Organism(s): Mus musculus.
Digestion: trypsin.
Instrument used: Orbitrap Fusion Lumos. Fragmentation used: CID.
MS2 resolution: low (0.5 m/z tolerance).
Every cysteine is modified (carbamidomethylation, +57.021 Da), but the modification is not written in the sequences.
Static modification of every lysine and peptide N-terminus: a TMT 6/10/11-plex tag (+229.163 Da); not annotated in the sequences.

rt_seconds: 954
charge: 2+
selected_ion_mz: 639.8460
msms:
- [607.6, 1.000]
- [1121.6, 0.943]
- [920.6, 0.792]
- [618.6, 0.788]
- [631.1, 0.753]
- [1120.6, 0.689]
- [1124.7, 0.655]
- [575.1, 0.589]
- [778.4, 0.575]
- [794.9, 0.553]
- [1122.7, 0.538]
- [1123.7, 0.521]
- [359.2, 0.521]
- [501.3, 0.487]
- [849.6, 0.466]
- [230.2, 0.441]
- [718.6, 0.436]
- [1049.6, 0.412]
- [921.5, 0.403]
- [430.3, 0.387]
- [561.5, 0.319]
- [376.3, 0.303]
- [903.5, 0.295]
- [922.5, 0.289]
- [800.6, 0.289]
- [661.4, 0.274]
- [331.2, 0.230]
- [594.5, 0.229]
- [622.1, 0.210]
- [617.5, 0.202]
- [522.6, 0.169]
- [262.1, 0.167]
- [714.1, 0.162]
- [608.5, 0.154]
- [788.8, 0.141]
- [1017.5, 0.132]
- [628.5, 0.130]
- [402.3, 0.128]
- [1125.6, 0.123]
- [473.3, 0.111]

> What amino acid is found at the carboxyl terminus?
Lysine (K).

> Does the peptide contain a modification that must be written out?
None to report.

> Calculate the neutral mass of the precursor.
Result 1277.677 Da; calc: (m/z − 1.00728) × 2.

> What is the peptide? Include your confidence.
#1 EAACGGQK (prob. 0.99)

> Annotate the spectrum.
mz,ion
376.3,y1
561.5,y3
618.6,y4
778.4,y5
849.6,y6
920.6,y7
359.2,b1
430.3,b2
501.3,b3
661.4,b4
903.5,b7
331.2,a1
402.3,a2
473.3,a3
631.1,parent-H2O++
921.5,y7 iso1

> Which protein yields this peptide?
Sentrin-specific protease 7 (Senp7, Q8BUH8), residues 233 to 240.

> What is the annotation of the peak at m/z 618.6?
m/z 618.6 = y4; the last 4 residues (GGQK), charge 1+.

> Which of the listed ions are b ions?
b1, b2, b3, b4 and b7.